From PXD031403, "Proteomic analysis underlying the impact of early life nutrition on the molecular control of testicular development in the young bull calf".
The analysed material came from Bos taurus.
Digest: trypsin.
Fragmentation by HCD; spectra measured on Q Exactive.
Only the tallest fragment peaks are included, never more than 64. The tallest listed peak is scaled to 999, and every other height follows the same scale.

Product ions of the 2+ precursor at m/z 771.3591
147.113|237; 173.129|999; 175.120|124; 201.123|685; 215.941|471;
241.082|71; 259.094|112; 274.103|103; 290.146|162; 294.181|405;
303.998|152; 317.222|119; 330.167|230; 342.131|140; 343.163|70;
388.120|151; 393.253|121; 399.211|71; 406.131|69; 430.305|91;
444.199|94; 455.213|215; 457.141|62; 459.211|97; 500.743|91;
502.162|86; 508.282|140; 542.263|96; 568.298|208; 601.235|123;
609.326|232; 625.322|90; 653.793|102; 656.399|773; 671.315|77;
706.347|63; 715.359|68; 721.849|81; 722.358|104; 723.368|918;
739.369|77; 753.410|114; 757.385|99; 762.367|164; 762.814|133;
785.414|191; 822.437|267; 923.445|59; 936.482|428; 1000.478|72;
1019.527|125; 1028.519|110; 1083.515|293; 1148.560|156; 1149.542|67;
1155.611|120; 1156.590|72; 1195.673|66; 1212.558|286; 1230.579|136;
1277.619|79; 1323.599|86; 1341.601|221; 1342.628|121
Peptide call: SLEEM[+15.9949]NVNTDVFK [secure]
Modifications: oxidation on M5 | Calculated monoisotopic mass: 1540.7079 Da | Mass error: -2.8 ppm | Explained intensity: 54% | Backbone bonds with an ion: 11 of 12 | Organism: Bos taurus | Measured neutral mass: 1540.704 Da | Stretches of unproven order: S1-L2
Fragment matches: 147.11 y1+; 173.13 a2+; 201.12 b2+; 241.08 int EE-H2O; 259.09 int EE; 294.18 y2+; 330.17 b3+; 388.12 int EEM[+15.9949]-H2O; 393.25 y3+; 406.13 int EEM[+15.9949]; 459.21 b4+; 508.28 y4+; 542.26 y9++; 609.33 y5+; 706.35 y6-NH3+; 723.37 y6+; 739.37 precursor-CH4SO++; 822.44 y7+; 936.48 y8+; 1083.52 y9+; 1148.56 y10-CH4SO+; 1212.56 y10+; 1323.60 y11-H2O+; 1341.60 y11+